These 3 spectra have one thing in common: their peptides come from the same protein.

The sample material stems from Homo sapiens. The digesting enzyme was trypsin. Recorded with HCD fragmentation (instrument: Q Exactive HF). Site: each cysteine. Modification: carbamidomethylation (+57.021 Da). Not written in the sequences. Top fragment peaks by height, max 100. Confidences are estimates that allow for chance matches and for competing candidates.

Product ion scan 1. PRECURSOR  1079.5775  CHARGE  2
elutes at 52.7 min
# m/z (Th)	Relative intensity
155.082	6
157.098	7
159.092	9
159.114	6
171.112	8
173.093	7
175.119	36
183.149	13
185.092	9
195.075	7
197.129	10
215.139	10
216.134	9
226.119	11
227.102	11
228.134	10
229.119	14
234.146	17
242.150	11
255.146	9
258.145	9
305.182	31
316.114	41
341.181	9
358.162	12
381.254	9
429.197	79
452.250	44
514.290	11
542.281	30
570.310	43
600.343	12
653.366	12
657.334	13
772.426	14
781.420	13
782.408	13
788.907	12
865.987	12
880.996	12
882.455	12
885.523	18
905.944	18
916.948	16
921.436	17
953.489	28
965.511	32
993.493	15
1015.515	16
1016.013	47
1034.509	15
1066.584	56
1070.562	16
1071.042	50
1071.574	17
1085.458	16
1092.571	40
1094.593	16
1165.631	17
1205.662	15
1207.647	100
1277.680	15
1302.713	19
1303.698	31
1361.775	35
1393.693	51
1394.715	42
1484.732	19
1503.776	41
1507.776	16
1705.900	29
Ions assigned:
* 234.146 = y2
* 305.182 = y3
* 452.250 = y4
* 781.420 = y7
* 882.455 = y8
* 953.489 = y9
* 1066.584 = y10
* 1165.631 = y11
* 1302.713 = y12
* 1503.776 = y14
* 965.511 = y18^2
* 229.119 = b2
* 358.162 = b3
* 429.197 = b4
* 542.281 = b5
* 993.493 = b9
* 1092.571 = b10
* 1205.662 = b11
* 216.134 = y2-18
* 788.907 = b15-17^2
* 514.290 = a5
* 1070.562 = precursor-18^2
* 1071.042 = precursor-17^2
* 316.114 = int DEA
Best candidate: IDEALINSHVLATSEIFASK
Match probability: 99%

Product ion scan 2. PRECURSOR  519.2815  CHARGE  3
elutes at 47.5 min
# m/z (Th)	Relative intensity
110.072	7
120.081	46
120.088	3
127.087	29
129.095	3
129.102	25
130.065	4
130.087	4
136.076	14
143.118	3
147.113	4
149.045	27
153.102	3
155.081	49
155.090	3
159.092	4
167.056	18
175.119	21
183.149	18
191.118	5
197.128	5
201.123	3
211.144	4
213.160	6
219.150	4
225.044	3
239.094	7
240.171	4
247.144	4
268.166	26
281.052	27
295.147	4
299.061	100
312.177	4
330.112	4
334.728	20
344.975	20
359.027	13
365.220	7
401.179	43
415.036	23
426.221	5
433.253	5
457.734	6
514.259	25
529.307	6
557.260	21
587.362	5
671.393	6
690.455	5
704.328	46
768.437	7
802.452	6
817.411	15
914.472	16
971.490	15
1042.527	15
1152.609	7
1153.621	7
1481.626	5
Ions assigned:
* 175.119 = y1
* 312.177 = y2
* 426.221 = y3
* 557.260 = y4
* 704.328 = y5
* 817.411 = y6
* 914.472 = y7
* 457.734 = y7^2
* 971.490 = y8
* 1042.527 = y9
* 155.081 = b2
* 268.166 = b3
* 295.147 = y2-17
* 127.087 = a2
* 240.171 = a3
* 110.072 = Imm-H
* 120.081 = Imm-F
Best candidate: GPLVFAGPIFMNHR
Match probability: 99%

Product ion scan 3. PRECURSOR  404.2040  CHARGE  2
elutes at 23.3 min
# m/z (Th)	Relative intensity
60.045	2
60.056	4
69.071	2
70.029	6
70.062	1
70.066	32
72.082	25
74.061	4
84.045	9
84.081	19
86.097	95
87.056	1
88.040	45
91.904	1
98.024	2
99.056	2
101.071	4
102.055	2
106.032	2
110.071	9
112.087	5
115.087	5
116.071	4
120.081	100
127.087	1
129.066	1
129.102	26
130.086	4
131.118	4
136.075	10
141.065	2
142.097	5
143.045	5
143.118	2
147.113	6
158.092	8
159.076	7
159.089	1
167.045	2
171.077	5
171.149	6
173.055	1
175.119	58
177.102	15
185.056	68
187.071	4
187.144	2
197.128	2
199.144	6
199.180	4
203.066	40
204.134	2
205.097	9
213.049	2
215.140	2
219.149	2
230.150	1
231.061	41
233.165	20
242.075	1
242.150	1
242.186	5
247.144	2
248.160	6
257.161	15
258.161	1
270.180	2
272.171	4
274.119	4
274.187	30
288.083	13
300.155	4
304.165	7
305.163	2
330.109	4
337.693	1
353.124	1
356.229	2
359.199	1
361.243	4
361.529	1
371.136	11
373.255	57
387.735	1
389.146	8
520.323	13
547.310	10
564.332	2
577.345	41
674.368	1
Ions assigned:
* 175.119 = y1
* 274.187 = y2
* 373.255 = y3
* 520.323 = y4
* 577.345 = y5
* 231.061 = b2
* 288.083 = b3
* 158.092 = y1-17
* 257.161 = y2-17
* 356.229 = y3-17
* 674.368 = y6-18
* 213.049 = b2-18
* 88.040 = a1
* 203.066 = a2
* 171.149 = int VV-28
* 173.055 = int DG
* 177.102 = int GF-28
* 199.144 = int VV
* 205.097 = int GF
* 219.149 = int FV-28
* 247.144 = int FV
* 304.165 = int GFV
* 72.082 = Imm-V
* 112.087 = Imm-R-17
* 120.081 = Imm-F
Best candidate: DDGFVVR
Match probability: 99%

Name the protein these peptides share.
E3 ubiquitin-protein ligase MYCBP2 (MYCBP2, O75592).